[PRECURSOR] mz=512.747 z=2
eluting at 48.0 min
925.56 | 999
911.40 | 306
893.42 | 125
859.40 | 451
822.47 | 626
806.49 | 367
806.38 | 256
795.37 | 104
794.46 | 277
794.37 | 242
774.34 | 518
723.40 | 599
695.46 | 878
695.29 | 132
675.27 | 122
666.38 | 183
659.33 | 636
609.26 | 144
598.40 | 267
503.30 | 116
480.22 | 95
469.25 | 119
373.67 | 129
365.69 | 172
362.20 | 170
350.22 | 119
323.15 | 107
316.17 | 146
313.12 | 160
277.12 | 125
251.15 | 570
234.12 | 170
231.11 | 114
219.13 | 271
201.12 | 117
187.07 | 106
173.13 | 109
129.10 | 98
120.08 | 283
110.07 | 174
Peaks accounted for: {"675.27": "y_6+", "774.34": "y_7+", "911.40": "y_8+", "251.15": "b_2+", "350.22": "b_3+", "659.33": "b_6+", "365.69": "b_7++", "859.40": "b_8+", "277.12": "y_2-H2O+", "110.07": "H immonium", "120.08": "F immonium"}
Call: LHVGDHAEF
Reliability: 99%
Runners-up: none close
Modifications: none
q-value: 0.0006
Protein match: Nuclear receptor coactivator 1 (NCOA1, Q15788)
Neutral mass: 1023.479 Da

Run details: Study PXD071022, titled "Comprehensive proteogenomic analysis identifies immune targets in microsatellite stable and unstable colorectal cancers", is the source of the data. This sample is of Homo sapiens origin. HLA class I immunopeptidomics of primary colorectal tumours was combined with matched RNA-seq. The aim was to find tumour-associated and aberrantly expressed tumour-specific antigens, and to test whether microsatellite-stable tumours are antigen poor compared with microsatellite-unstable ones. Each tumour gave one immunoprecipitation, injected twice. Sample conditions: material: primary tumor tissue (colon); clinical group: colorectal adenocarcinoma; extract: HLA class I peptides (W6/32 immunoprecipitation). Undigested sample; no protease applied. Recorded on Orbitrap Ascend.